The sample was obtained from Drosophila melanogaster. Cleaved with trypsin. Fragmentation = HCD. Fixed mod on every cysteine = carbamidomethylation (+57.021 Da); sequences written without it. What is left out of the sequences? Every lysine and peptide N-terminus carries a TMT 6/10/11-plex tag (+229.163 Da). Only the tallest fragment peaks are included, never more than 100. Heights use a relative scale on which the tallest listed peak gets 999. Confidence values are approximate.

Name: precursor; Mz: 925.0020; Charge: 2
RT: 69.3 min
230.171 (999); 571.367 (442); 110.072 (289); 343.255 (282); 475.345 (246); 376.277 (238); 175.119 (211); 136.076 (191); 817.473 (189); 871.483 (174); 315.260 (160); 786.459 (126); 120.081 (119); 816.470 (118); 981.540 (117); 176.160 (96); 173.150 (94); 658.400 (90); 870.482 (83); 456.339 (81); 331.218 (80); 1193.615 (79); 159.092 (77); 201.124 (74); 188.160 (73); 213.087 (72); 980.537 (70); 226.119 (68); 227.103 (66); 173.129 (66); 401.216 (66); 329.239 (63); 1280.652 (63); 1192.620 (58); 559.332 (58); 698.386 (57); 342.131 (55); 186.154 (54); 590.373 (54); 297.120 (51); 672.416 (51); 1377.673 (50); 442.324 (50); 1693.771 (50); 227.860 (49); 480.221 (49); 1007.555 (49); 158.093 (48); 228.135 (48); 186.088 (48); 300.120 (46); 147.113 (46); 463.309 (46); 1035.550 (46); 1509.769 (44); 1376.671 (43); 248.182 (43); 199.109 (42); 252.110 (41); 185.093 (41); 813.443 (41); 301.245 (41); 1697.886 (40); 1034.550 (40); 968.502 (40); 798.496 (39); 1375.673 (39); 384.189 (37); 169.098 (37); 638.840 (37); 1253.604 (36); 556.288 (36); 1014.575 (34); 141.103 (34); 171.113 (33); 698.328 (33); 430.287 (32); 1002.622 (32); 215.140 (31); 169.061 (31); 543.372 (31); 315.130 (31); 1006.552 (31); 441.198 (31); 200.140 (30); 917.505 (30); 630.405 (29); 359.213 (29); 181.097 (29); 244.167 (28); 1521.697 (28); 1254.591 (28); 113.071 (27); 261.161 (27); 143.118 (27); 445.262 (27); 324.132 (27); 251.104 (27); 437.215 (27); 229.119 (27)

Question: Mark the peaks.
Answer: 376.28 y1, 475.35 y2, 590.37 y3, 816.47 y5, 343.26 b1, 456.34 b2, 571.37 b3, 658.40 b4, 870.48 b6, 1375.67 y10-H2O, 315.26 a1, 543.37 a3, 630.41 a4, 300.12 DSP internal, 342.13 PED internal, 441.20 PEDV internal, 136.08 Imm-Y, 230.17 intact tag, 1376.67 y10-H2O+i, 1377.67 y10-H2O+2i

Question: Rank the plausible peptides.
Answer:
1) LLDSPDYPEDVK, 99%

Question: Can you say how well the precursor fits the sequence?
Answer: A theoretical m/z of 925.0034 puts the error at -1.5 ppm.